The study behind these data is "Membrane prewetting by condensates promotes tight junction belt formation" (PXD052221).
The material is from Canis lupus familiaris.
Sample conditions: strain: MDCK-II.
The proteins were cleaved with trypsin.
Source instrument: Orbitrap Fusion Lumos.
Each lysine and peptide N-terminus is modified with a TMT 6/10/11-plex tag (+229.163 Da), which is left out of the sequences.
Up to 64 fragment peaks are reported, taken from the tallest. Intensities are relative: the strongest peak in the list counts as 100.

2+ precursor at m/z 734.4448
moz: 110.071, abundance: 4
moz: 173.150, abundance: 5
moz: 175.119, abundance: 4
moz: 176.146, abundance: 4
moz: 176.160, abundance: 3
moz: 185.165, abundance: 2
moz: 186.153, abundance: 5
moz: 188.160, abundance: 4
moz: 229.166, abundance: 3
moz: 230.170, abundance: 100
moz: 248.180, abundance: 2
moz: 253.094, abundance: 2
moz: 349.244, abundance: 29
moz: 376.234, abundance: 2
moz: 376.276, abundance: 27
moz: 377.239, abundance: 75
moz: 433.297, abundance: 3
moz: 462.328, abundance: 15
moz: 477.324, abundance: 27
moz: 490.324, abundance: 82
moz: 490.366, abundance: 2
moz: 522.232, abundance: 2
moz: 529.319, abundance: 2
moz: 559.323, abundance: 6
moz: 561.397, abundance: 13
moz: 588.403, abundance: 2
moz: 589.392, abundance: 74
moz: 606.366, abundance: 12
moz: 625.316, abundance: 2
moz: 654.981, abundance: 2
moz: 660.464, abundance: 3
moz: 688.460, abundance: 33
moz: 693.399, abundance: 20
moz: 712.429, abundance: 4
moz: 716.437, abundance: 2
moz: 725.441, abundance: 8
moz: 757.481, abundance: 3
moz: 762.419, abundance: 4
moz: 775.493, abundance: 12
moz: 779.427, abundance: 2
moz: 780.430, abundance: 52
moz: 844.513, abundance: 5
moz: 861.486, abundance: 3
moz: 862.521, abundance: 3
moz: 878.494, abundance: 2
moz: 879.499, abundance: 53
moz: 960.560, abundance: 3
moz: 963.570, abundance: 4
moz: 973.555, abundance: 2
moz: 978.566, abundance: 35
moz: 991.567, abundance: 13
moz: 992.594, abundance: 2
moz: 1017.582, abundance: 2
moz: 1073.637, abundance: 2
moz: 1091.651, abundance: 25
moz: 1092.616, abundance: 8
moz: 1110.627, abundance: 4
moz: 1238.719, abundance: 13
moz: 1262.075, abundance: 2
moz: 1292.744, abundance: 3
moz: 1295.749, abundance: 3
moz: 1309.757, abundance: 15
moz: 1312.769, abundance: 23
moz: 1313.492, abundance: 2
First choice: FLVVSSETK (99%)
Modified residues: only the fixed ones; Elemental formula: C62[13C]8H116N12[15N]2O19; Precursor mass error: +0.0 ppm; Intensity explained: 84%; Bonds covered: 8 of 8; Measured neutral mass: 1466.875 Da; Order not shown by the fragments: none
Matched peaks: 376.276 y1 | 477.324 y2 | 606.366 y3 | 693.399 y4 | 780.430 y5 | 879.499 y6 | 978.566 y7 | 1091.651 y8 | 377.239 b1 | 490.324 b2 | 589.392 b3 | 688.460 b4 | 775.493 b5 | 862.521 b6 | 991.567 b7 | 1092.616 b8 | 762.419 y5-H2O | 861.486 y6-H2O | 960.560 y7-H2O | 1073.637 y8-H2O | 757.481 b5-H2O | 844.513 b6-H2O | 973.555 b7-H2O | 349.244 a1 | 462.328 a2 | 561.397 a3 | 660.464 a4 | 963.570 a7 | 725.441 p-H2O++ | 230.170 tag ion